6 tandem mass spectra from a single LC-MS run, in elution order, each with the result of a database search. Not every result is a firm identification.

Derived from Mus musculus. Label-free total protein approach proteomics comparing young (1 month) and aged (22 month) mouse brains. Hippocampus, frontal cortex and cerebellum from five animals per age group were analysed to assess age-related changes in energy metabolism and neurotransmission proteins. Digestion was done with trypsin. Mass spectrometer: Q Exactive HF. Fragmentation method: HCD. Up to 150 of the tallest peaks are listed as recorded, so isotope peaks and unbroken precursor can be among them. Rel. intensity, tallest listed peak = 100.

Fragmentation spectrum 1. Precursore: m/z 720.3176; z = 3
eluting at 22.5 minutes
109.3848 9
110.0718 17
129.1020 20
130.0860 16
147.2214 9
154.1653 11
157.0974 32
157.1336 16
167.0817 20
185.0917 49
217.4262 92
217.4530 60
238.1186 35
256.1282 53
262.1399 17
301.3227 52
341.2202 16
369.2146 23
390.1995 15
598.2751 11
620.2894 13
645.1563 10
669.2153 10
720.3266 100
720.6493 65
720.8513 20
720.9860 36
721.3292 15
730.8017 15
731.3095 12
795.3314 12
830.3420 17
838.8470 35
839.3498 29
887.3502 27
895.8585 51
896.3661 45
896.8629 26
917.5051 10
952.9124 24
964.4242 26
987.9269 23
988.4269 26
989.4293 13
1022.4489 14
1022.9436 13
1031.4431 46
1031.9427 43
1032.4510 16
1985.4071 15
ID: PSALNSEEETHEQSTEQDK
Conf.: 99%
Also possible: nothing close
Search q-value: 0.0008
Peaks accounted for:
ion	m/z
y2 +DK	262.1399
y3 +Q	390.1995
y5 +TE	620.2894
y8 +EQS	964.4242
y12++	730.8017
y13++ +E	795.3314
y14++ +S	838.8470
y15++ +N	895.8585
y17++ +AL	987.9269
y18++ +S	1031.4431
b2 +PS	185.0917
b3 +A	256.1282
b4 +L	369.2146
b11++	598.2751
y1-H2O	129.1020
y1-NH3	130.0860
y14-NH3++	830.3420
y15-NH3++	887.3502
y18-H2O++	1022.4489
b2-H2O	167.0817
b3-H2O	238.1186
a2	157.0974
a4	341.2202
imm(H)	110.0718
y12++ iso1	731.3095
y14++ iso1	839.3498
y15++ iso1	896.3661
y15++ iso2	896.8629
y17++ iso1	988.4269
y18-H2O++ iso1	1022.9436
y18++ iso1	1031.9427
y18++ iso2	1032.4510

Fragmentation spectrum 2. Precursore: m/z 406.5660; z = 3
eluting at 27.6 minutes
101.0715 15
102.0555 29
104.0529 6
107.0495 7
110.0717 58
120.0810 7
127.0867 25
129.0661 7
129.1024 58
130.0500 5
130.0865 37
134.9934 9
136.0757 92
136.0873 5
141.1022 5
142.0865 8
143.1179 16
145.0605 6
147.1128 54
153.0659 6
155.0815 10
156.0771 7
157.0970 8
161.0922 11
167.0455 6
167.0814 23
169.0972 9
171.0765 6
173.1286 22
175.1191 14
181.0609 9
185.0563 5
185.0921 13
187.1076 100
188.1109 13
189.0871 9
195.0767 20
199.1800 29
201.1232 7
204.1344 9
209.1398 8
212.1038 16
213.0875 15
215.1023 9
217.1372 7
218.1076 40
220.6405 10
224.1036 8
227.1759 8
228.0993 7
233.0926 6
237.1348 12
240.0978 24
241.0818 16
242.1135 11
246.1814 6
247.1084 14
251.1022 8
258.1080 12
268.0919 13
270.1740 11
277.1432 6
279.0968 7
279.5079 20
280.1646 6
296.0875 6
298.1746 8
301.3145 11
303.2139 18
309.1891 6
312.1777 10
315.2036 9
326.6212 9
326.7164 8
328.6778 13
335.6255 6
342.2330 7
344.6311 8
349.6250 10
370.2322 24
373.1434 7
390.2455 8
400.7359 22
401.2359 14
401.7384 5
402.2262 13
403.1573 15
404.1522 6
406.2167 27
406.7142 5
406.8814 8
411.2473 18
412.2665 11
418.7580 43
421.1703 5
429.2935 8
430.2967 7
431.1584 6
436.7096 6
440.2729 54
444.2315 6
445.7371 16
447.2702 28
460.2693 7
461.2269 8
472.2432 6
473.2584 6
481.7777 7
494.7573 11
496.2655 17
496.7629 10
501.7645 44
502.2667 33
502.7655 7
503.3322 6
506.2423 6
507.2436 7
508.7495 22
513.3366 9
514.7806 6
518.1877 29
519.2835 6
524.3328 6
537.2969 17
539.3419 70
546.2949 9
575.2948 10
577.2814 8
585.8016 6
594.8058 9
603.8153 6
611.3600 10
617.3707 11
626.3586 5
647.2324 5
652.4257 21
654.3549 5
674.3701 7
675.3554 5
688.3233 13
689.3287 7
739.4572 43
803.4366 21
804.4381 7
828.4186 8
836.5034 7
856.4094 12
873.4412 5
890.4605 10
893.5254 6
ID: ILTSGENLSRK
Conf.: 90%
Also possible: nothing close
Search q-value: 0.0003
Peaks accounted for:
ion	m/z
y1 +K	147.1128
y2 +R	303.2139
y3 +S	390.2455
y4 +L	503.3322
y5 +N	617.3707
y5++	309.1891
y7 +GE	803.4366
y7++	402.2262
y8 +S	890.4605
y8++	445.7371
y9++ +T	496.2655
b2 +IL	227.1759
y1-H2O	129.1024
y1-NH3	130.0865
y8-NH3	873.4412
a2	199.1800
imm(E)	102.0555
y9++ iso1	496.7629
y7 iso1	804.4381

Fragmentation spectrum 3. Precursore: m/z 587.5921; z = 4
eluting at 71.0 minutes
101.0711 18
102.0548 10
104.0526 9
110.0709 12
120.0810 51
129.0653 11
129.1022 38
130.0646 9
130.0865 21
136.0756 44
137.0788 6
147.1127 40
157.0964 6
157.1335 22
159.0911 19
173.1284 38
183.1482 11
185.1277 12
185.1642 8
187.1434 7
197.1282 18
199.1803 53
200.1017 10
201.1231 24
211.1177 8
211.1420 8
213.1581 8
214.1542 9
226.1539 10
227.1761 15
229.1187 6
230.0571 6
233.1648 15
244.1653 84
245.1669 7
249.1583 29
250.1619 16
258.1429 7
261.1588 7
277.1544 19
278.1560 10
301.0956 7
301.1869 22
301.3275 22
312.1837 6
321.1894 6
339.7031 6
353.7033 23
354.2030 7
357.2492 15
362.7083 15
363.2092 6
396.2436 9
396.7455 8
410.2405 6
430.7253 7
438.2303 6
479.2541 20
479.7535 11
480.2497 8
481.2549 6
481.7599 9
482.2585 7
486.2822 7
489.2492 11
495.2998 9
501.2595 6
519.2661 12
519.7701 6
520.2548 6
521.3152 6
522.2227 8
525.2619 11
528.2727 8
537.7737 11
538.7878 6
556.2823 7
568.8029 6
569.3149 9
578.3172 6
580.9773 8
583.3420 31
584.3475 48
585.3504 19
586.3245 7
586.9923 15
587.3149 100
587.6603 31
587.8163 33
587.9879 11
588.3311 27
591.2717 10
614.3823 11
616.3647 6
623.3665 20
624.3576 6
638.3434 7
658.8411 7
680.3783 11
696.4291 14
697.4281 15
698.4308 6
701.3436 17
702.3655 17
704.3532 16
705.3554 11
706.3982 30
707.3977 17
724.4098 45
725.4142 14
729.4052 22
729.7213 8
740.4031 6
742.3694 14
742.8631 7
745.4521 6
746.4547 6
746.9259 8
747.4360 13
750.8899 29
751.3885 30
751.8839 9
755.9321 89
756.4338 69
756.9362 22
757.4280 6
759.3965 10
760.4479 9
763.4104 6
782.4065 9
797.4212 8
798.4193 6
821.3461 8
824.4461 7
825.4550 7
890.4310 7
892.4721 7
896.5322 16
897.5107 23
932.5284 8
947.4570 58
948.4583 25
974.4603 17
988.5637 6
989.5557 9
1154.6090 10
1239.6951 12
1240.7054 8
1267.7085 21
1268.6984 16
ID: ARPLGQTLPLRTTVNN(deam)GTVLPK
Conf.: 85%
Also possible: nothing close
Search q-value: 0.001
Peaks accounted for:
ion	m/z
y1 +K	147.1127
y2 +P	244.1653
y3 +L	357.2492
y6 +GTV	614.3823
y14++	755.9321
b5	495.2998
b6 +Q	623.3665
b6++	312.1837
b7 +T	724.4098
b7++	362.7083
y1-H2O	129.1022
y1-NH3	130.0865
y2-H2O	226.1539
y14-H2O++	746.9259
b2-NH3	211.1177
b7-H2O	706.3982
b7-H2O++	353.7033
b8-H2O++	410.2405
GTV internal	258.1429
imm(Q)	101.0711
y2 iso1	245.1669
b7-H2O++ iso1	354.2030
b7++ iso1	363.2092
b7-H2O iso1	707.3977
b7 iso1	725.4142
y14++ iso1	756.4338
y14++ iso2	756.9362

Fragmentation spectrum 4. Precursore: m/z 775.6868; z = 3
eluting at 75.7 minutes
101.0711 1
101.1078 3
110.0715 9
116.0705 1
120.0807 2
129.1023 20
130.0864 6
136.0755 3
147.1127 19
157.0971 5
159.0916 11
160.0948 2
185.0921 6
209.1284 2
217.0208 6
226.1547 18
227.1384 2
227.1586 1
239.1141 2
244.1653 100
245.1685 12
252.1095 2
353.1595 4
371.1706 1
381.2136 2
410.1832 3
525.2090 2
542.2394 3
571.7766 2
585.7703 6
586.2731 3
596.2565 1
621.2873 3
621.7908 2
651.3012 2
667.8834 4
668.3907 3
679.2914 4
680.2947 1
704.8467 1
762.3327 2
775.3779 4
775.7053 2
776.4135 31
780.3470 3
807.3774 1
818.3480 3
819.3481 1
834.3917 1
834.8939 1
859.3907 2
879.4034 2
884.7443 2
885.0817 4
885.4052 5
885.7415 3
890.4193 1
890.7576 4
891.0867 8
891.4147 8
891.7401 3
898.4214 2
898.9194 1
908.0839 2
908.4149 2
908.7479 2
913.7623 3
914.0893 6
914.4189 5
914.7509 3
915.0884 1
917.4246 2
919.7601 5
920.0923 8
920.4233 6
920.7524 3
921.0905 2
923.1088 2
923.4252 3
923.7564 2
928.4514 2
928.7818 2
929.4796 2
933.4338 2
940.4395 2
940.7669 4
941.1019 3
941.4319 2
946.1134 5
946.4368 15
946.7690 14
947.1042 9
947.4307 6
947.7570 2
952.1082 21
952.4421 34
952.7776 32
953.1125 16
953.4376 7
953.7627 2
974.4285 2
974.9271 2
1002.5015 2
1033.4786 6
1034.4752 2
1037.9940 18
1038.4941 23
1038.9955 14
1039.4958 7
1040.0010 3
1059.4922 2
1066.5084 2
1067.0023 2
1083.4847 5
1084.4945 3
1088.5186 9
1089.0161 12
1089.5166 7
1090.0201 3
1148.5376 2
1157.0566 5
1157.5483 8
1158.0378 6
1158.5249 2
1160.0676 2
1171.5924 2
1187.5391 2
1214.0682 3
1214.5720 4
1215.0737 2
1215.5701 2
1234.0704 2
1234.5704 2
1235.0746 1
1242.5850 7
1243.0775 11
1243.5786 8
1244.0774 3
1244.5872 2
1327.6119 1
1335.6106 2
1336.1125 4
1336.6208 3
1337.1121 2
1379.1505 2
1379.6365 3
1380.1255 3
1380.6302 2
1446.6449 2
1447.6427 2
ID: EGFRMVSPEHAPAEMYDVMK picked at isotope +1
Conf.: 65%
Also possible: nothing close
Peaks accounted for:
ion	m/z
y1 +K	147.1127
y9	1083.4847
y9++	542.2394
b5	621.2873
b7 +VS	807.3774
b9 +PE	1033.4786
b10++ +H	585.7703
b17++	974.4285
y1-H2O	129.1023
y1-NH3	130.0864
imm(K)	101.1078
imm(H)	110.0715
imm(F)	120.0807
imm(Y)	136.0755
b10++ iso1	586.2731
b17++ iso1	974.9271
b9 iso1	1034.4752
y9 iso1	1084.4945

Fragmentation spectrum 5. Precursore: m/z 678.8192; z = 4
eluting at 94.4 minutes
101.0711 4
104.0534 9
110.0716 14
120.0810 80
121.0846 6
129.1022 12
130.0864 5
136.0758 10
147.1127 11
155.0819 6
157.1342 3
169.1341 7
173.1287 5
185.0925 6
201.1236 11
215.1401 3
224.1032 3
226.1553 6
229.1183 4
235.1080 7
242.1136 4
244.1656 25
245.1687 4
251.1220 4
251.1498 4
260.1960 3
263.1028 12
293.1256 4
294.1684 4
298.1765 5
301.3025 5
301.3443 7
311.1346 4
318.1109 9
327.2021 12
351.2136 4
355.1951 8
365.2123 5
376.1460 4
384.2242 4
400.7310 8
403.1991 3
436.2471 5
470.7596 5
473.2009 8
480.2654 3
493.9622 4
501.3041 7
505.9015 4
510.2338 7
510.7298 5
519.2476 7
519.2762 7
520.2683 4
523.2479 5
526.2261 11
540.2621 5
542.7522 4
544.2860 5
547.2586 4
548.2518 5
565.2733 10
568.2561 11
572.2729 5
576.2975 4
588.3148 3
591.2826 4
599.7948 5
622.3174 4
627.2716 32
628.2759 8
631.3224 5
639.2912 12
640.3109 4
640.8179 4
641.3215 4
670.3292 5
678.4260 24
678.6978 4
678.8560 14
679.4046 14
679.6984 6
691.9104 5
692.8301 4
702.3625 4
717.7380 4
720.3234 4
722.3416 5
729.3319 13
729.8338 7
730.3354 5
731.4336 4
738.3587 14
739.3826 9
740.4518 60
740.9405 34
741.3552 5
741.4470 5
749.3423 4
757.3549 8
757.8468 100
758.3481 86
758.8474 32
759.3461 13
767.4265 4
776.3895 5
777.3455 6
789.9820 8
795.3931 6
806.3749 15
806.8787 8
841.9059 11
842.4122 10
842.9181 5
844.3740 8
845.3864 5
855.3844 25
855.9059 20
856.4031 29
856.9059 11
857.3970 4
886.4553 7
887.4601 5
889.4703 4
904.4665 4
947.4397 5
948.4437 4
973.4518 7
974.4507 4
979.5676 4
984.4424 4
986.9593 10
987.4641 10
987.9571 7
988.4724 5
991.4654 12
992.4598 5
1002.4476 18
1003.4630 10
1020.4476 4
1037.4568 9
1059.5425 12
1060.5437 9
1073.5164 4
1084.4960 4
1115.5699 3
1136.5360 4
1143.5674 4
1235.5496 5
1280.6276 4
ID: MADLHAVPRGMYDGPVFDLTTT(ph)PK
Conf.: 90%
Also possible: MADLHAVPRGMYDGPVFDLTT(ph)TPK - 5%
The doubt is over which residue is modified.
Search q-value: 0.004
Peaks accounted for, taking the likeliest candidate:
ion	m/z
y1 +K	147.1127
y2 +P	244.1656
y4 +TT(ph)	526.2261
y5 +T	627.2716
y7 +DL	855.3844
y8 +F	1002.4476
y10++ +PV	599.7948
b3 +MAD	318.1109
b5 +LH	568.2561
b6 +A	639.2912
b7 +V	738.3587
b13++	729.3319
b14++ +G	757.8468
b15++ +P	806.3749
b16++ +V	855.9059
b18++ +FD	986.9593
y1-H2O	129.1022
y1-NH3	130.0864
y2-H2O	226.1553
y3-H3PO4	327.2021
y6-H2O	722.3416
y8-H2O	984.4424
y9-NH3	1084.4960
y9-NH3++	542.7522
y10-NH3++	591.2826
b13-H2O++	720.3234
a5	540.2621
GP internal	155.0819
DL-CO internal	201.1236
LT internal	215.1401
DL internal	229.1183
FD-CO internal	235.1080
LH internal	251.1498
FD internal	263.1028
imm(M)	104.0534
imm(H)	110.0716
imm(F)	120.0810
imm(Y)	136.0758
imm(F) iso1	121.0846
y2 iso1	245.1687
y5 iso1	628.2759
b13++ iso1	729.8338
b13++ iso2	730.3354
b14++ iso1	758.3481
b14++ iso2	758.8474
b14++ iso3	759.3461
b15++ iso1	806.8787
b16++ iso1	856.4031
b16++ iso2	856.9059
b18++ iso1	987.4641
b18++ iso2	987.9571

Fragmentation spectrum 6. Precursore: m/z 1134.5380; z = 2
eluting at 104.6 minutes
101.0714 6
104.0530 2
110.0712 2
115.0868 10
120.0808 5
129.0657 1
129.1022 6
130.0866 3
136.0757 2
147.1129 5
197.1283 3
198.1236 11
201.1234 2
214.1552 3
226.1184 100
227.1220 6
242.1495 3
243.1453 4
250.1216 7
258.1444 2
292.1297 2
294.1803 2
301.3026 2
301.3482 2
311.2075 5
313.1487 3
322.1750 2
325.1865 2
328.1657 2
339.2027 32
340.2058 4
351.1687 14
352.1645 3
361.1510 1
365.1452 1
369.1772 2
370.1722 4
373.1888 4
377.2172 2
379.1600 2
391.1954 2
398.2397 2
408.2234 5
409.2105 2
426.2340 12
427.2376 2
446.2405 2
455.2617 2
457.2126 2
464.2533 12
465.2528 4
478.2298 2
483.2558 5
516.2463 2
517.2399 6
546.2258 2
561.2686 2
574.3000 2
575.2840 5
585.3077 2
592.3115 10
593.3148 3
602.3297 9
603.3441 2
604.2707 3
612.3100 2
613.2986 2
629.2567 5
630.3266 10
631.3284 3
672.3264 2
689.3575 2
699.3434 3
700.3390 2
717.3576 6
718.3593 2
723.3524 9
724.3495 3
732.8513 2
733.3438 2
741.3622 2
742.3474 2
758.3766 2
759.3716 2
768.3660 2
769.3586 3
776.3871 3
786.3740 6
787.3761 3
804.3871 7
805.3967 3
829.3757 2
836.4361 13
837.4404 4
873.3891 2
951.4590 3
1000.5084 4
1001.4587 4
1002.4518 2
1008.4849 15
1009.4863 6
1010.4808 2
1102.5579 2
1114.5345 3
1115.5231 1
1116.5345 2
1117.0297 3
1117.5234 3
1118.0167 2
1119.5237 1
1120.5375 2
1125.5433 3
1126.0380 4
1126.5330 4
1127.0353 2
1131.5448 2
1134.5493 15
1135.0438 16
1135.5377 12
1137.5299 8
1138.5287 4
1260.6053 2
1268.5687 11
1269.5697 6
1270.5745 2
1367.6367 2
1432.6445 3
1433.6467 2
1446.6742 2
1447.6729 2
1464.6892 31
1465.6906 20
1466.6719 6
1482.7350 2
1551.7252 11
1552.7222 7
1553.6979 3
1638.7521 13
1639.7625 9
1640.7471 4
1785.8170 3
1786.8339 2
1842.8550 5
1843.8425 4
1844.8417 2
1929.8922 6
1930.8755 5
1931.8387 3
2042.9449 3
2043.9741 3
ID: PQISGFSSPVMEGDLMQLTCK
Conf.: 99%
Also possible: nothing close
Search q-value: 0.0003
Peaks accounted for:
ion	m/z
y1 +K	147.1129
y2 +C	250.1216
y3 +T	351.1687
y4 +L	464.2533
y5 +Q	592.3115
y6 +M	723.3524
y7 +L	836.4361
y8 +D	951.4590
y9 +G	1008.4849
y10 +E	1137.5299
y11 +M	1268.5687
y12 +V	1367.6367
y13 +P	1464.6892
y13++	732.8513
y14 +S	1551.7252
y15 +S	1638.7521
y16 +F	1785.8170
y17 +G	1842.8550
y19 +IS	2042.9449
b2 +PQ	226.1184
b3 +I	339.2027
b4 +S	426.2340
b5 +G	483.2558
b6 +F	630.3266
b7 +S	717.3576
b8 +S	804.3871
b10 +PV	1000.5084
b11 +M	1131.5448
b14 +EGD	1432.6445
y1-H2O	129.1022
y1-NH3	130.0866
y4-H2O	446.2405
y5-H2O	574.3000
y5-NH3	575.2840
y10-H2O	1119.5237
y13-H2O	1446.6742
b3-NH3	322.1750
b4-H2O	408.2234
b4-NH3	409.2105
b6-H2O	612.3100
b6-NH3	613.2986
b7-H2O	699.3434
b8-H2O	786.3740
a2	198.1236
a3	311.2075
a4	398.2397
a5	455.2617
a6	602.3297
a7	689.3575
precursor-H2O++	1125.5433
PV internal	197.1283
IS internal	201.1234
QI-CO internal	214.1552
QI internal	242.1495
ISG internal	258.1444
SGF internal	292.1297
LMQ internal	373.1888
SGFS internal	379.1600
PVME internal	457.2126
PVMEGD internal	629.2567
imm(Q)	101.0714
imm(M)	104.0530
imm(F)	120.0808
b2 iso1	227.1220
b3 iso1	340.2058
b4 iso1	427.2376
y4 iso1	465.2528
y5 iso1	593.3148
b6 iso1	631.3284
b7 iso1	718.3593
y6 iso1	724.3495
b8-H2O iso1	787.3761
b8 iso1	805.3967
y7 iso1	837.4404
y9 iso1	1009.4863
y9 iso2	1010.4808
precursor-H2O++ iso1	1126.0380
precursor-H2O++ iso2	1126.5330
precursor-H2O++ iso3	1127.0353
y10 iso1	1138.5287
y11 iso1	1269.5697
y11 iso2	1270.5745
b14 iso1	1433.6467
y13-H2O iso1	1447.6729
y13 iso1	1465.6906
y14 iso1	1552.7222
y15 iso1	1639.7625
y16 iso1	1786.8339